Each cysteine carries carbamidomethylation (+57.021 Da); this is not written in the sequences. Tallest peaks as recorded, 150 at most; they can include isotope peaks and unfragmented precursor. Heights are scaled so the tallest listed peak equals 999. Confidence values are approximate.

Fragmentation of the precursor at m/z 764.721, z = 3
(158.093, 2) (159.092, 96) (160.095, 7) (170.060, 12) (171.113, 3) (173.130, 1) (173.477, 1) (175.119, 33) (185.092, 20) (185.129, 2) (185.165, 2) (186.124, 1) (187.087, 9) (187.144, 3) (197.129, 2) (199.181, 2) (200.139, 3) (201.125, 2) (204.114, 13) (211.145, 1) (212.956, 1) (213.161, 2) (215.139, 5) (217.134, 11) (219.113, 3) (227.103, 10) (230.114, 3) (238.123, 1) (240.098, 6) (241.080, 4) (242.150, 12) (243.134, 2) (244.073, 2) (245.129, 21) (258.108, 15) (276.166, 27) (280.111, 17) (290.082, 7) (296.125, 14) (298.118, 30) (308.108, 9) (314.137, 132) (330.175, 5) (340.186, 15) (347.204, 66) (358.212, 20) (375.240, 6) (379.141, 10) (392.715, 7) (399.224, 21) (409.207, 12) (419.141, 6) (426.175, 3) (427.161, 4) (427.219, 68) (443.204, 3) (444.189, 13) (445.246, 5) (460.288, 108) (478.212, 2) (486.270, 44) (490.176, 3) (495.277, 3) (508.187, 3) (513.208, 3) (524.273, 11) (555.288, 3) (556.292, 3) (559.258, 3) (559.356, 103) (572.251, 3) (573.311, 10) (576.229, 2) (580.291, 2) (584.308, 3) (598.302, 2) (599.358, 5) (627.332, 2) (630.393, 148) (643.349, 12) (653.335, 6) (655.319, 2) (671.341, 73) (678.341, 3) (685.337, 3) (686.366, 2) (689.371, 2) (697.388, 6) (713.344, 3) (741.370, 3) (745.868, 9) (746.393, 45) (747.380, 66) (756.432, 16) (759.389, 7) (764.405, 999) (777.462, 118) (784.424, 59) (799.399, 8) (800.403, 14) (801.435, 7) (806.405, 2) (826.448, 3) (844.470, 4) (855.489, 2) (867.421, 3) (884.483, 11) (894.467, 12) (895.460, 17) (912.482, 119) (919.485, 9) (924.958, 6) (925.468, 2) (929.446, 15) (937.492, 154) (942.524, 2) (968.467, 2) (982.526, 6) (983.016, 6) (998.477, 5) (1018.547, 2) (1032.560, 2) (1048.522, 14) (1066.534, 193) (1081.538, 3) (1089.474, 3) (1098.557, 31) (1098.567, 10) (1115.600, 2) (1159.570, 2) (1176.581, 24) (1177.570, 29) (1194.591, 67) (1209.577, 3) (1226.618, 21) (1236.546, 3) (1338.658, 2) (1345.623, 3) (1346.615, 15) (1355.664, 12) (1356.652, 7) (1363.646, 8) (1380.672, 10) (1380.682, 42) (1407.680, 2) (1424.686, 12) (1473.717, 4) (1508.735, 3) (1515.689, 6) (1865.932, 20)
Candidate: SPELPFLQWQECFAVLATR
Confidence in the match: very strong, 99%
PTMs: only the fixed ones
Elemental formula: C106H158N26O29S
Calculated mass: 2291.1409 Da
Explained intensity: 59%
Bond coverage: 17 of 18
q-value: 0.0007
Precursor neutral mass: 2291.141 Da
Stretches of unproven order: S1-P2
What each peak is:
  175.12 y1
  276.17 y2
  347.20 y3
  460.29 y4
  559.36 y5
  630.39 y6
  777.46 y7
  937.49 y8
  1066.53 y9
  1194.59 y10
  1380.67 y11
  1508.74 y12
  1865.93 y15
  185.09 b2
  314.14 b3
  427.22 b4
  524.27 b5
  671.34 b6
  784.42 b7
  912.48 b8
  1098.57 b9
  1226.62 b10
  1355.66 b11
  1515.69 b12
  158.09 y1-NH3
  330.18 y3-NH3
  919.49 y8-H2O
  1048.52 y9-H2O
  1176.58 y10-H2O
  1177.57 y10-NH3
  1363.65 y11-NH3
  745.87 y12-H2O++
  924.96 y15-NH3++
  296.13 b3-H2O
  409.21 b4-H2O
  653.34 b6-H2O
  894.47 b8-H2O
  895.46 b8-NH3
  1081.54 b9-NH3
  399.22 a4
  643.35 a6
  756.43 a7
  884.48 a8
  171.11 int. AV
  185.13 int. LA
  185.17 int. VL-CO
  211.15 int. LP
  213.16 int. VL
  215.14 int. EL-CO
  217.13 int. PF-CO
  219.11 int. FA
  227.10 int. PE
  230.11 int. QE-CO
  240.10 int. QE-H2O
  242.15 int. LQ
  243.13 int. EL
  245.13 int. PF
  258.11 int. QE
  280.11 int. CF-CO
  290.08 int. EC
  308.11 int. CF
  340.19 int. PEL
  358.21 int. LPF
  379.14 int. CFA
  426.18 int. WQE-H2O
  443.20 int. QWQ
  444.19 int. WQE
  478.21 int. CFAV
  486.27 int. PFLQ
  508.19 int. ECFA
  556.29 int. LQWQ
  584.31 int. PELPF
  697.39 int. PELPFL
  159.09 Imm-W
  160.10 Imm-W iso1

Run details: The sample material stems from Arabidopsis thaliana. Sample conditions: strain: Col-0; material: root; treatment: biotin 150 µM, 1 h; extract: streptavidin pull-down of biotinylated proteins. The proteins underwent trypsin digestion. The experiment used Q Exactive HF as its mass spectrometer. Multiply charged fragments may be listed at their singly charged m/z, since the data were charge-deconvoluted.